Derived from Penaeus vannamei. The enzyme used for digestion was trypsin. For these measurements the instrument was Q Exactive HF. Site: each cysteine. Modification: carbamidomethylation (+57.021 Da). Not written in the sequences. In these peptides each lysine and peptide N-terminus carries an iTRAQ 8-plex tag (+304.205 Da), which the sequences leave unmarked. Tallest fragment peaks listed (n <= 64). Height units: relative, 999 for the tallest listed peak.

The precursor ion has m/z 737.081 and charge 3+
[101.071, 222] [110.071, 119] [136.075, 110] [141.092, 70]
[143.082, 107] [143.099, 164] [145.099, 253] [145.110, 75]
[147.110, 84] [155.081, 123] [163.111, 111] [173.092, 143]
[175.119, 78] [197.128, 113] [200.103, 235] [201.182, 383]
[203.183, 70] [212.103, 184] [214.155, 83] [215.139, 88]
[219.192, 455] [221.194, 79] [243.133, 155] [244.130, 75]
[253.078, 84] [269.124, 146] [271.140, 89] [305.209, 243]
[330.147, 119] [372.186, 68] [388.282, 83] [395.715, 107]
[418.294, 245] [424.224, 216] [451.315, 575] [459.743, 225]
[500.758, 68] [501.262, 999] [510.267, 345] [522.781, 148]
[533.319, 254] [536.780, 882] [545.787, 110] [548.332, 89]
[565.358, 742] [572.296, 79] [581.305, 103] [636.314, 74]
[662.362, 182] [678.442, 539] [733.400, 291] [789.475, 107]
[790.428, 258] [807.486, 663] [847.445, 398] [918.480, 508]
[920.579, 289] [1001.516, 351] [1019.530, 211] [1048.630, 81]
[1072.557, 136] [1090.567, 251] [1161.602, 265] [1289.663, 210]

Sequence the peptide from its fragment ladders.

Since the precursor at m/z 737.081 has charge 3+, its neutral mass is 2208.221 Da.

In the y series, reading runs from the C-terminus and begins at water plus a proton (19.018):
y1 451.315: +432.297 = K(+304.21)
y2 565.358: +114.043 = N
y3 678.442: +113.084 = L/I
y4 807.486: +129.044 = E
y5 920.579: +113.093 = L/I
y6 1048.630: +128.051 = Q
Between the last y ion and the whole peptide (MH+): 1160.60 = a gap (residues unknown)

b series, N-terminal residue first, counted from a proton (1.007):
b1 418.294: +417.287 = L/I with the terminal +304.21
b2 533.319: +115.025 = D
b3 662.362: +129.043 = E
b4 733.400: +71.038 = A
b5 790.428: +57.028 = G
b6 847.445: +57.017 = G
b7 918.480: +71.035 = A
b8 1019.530: +101.050 = T
b9 1090.567: +71.037 = A
b10 1161.602: +71.035 = A
b11 1289.663: +128.061 = Q

The peptide LDEAGGATAAQIEINK is the match, with a theoretical mass of 2208.221 Da. Caveat: nothing in these steps tells L from I.

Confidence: 0.99
Peaks accounted for:
451.315,y1
565.358,y2
678.442,y3
807.486,y4
920.579,y5
1048.630,y6
418.294,b1
533.319,b2
662.362,b3
733.400,b4
790.428,b5
847.445,b6
918.480,b7
1019.530,b8
1090.567,b9
1161.602,b10
1289.663,b11
548.332,y2-NH3
789.475,y4-H2O
1001.516,b8-H2O
1072.557,b9-H2O
143.082,internal-AA
155.081,internal-AT-H2O
173.092,internal-AT
200.103,internal-AQ
215.139,internal-IE-CO
243.133,internal-IE
244.130,internal-ATA
271.140,internal-AAQ
372.186,internal-TAAQ
101.071,imm. Q
305.209,tag ion